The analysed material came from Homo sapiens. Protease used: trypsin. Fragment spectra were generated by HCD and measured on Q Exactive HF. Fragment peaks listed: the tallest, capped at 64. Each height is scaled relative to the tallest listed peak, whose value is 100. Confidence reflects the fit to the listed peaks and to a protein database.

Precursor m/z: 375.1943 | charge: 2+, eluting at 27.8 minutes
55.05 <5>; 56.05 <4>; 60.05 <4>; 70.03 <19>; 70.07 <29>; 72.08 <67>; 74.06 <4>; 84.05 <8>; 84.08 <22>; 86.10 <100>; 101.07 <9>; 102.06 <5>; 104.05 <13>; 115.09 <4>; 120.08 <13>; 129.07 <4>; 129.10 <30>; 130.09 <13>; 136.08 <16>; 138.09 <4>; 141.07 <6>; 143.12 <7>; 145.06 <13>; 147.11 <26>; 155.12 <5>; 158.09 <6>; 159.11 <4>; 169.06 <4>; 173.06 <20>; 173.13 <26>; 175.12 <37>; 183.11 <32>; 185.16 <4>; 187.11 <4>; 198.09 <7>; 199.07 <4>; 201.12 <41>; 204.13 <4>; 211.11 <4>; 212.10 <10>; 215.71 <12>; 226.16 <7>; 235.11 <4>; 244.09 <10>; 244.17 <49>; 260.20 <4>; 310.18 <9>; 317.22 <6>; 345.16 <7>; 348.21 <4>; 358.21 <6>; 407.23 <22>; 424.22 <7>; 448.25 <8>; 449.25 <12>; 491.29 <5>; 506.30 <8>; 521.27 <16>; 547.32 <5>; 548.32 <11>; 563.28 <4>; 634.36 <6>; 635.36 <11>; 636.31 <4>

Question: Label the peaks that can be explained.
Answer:
imm. V: 72.08
y2: 244.17
y1-H2O: 129.10
imm. P: 70.07
y1: 147.11
y3: 407.23
imm. K-NH3: 84.08
b2: 173.06
imm. Y: 136.08
y1-NH3: 130.09
a2: 145.06
b3: 244.09
y4: 506.30
y2-H2O: 226.16
y6: 634.36

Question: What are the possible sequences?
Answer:
1. N(deam)GAVYPK (confidence 99%)

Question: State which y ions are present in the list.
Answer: y1, y2, y3, y4 and y6.

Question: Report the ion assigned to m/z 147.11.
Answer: At m/z 147.11: y1, corresponding to the last residue (K), charge 1+.

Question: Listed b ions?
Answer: b2 and b3.